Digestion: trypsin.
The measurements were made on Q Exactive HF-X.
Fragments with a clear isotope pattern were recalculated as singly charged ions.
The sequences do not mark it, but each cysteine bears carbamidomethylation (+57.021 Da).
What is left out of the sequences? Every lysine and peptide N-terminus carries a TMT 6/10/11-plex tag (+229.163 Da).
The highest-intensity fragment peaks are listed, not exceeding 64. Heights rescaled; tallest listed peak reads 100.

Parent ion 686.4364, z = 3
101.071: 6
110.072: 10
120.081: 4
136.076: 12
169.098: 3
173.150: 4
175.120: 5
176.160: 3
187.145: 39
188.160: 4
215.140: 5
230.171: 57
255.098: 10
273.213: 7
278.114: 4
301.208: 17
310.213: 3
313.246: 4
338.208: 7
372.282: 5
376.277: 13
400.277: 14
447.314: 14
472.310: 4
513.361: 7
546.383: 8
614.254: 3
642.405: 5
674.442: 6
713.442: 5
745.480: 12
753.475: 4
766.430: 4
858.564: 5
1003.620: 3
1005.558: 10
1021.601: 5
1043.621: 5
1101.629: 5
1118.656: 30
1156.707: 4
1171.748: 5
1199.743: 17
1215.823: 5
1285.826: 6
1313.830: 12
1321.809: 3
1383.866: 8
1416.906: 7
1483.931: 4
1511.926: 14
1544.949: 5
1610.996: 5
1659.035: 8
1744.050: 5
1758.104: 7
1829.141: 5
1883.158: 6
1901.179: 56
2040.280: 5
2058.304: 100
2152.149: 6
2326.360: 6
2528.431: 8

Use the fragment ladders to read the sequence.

The precursor ion at m/z 686.4364 carries charge 3+, so its neutral mass is 2056.287 Da.

From a start of water plus a proton (19.018), the y ions read from the C-terminal end:
y1 376.277: +357.259 = K(+229.16)
y2 447.314: +71.037 = A
y3 546.383: +99.069 = V
y4 674.442: +128.059 = Q
y5 745.480: +71.038 = A
y6 858.564: +113.084 = L/I
y7 1215.823: +357.259 = K(+229.16)
y(n) 1544.949: +329.126 = a gap (residues unknown)
Delta mass, final y ion to intact peptide (MH+): 512.35 = a gap (residues unknown)

b-ion series, N-terminus onward, starting at 1.007 (a proton):
b1 301.208: +300.201 = A with the terminal +229.16
b2 400.277: +99.069 = V
b3 513.361: +113.084 = L/I
b4 642.405: +129.044 = E
b5 713.442: +71.037 = A
b7 1199.743: +486.301 = a gap (could be E + K(+229.16), in either order)
b9 1383.866: +184.123 = a gap (could be A + L/I, in either order)
b10 1511.926: +128.060 = Q
b11 1610.996: +99.070 = V
What is left from the last b ion to MH+ less water: 428.29 = a gap (could be A + K(+229.16), in either order)

Between the cleavages of b 713.442 and y 1215.823, by the precursor mass: 129.04 = E

The spectrum is assigned to AVIEAEKIAQVAK, calculated mass 2056.286 Da. Caveat: nothing in these steps tells L from I.

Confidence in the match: 99%
Labelled peaks:
| m/z | ion |
|---|---|
| 376.277 | y_1+ |
| 447.314 | y_2+ |
| 546.383 | y_3+ |
| 674.442 | y_4+ |
| 745.480 | y_5+ |
| 858.564 | y_6+ |
| 1215.823 | y_7+ |
| 1544.949 | y_10+ |
| 301.208 | b_1+ |
| 400.277 | b_2+ |
| 513.361 | b_3+ |
| 642.405 | b_4+ |
| 713.442 | b_5+ |
| 1199.743 | b_7+ |
| 1383.866 | b_9+ |
| 1511.926 | b_10+ |
| 1610.996 | b_11+ |
| 273.213 | a_1+ |
| 372.282 | a_2+ |
| 1171.748 | a_7+ |
| 1483.931 | a_10+ |
| 101.071 | Q immonium |
| 230.171 | tag ion |